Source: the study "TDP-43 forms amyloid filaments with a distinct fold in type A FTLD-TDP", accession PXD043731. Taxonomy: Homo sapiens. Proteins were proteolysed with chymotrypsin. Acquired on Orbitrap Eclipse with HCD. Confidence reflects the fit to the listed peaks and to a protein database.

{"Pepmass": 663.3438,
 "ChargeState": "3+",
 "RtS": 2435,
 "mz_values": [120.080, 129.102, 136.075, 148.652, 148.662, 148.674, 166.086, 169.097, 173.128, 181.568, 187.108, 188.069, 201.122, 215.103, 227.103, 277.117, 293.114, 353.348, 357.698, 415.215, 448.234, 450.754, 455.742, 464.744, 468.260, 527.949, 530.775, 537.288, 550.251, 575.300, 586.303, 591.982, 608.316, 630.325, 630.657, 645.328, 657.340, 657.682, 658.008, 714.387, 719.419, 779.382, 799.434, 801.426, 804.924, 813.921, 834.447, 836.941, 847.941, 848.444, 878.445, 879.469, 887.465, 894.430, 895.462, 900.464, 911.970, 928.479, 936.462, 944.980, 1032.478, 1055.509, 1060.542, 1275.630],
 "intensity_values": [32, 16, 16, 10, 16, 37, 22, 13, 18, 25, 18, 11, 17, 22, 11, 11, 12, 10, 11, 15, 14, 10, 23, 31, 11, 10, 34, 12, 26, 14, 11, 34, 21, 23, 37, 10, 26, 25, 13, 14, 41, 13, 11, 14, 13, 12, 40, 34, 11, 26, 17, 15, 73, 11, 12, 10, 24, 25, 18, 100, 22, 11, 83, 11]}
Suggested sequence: VDTAQRKEPEDGRLVQF
Confidence in the match: confident, 99%
Could also be: none
Calculated mass: 1987.0123 Da; Mass error: -1.4 ppm; Share of listed intensity explained: 57%; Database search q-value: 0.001; Source protein: Bleomycin hydrolase (BLMH, Q13867); Residues the ladder does not order: Q5-K7, P9-E10, G12-V15
Peak identities:
y(1): 166.09
y(6): 719.42
y(7): 834.45
y(9): 1060.54
y(9)++: 530.78
y(13)++: 801.43
y(14)++: 836.94
y(15)++: 887.47
y(15)+++: 591.98
y(16)++: 944.98
y(16)+++: 630.33
b(2): 215.10
b(7): 799.43
b(8): 928.48
b(8)++: 464.74
b(15)++: 847.94
b(16)++: 911.97
y(2)-NH3: 277.12
y(16)-NH3++: 936.46
b(8)-H2O++: 455.74
a(2): 187.11
precursor-H2O+++: 657.34
int(EP): 227.10
Imm-F: 120.08
y(16)+++ iso1: 630.66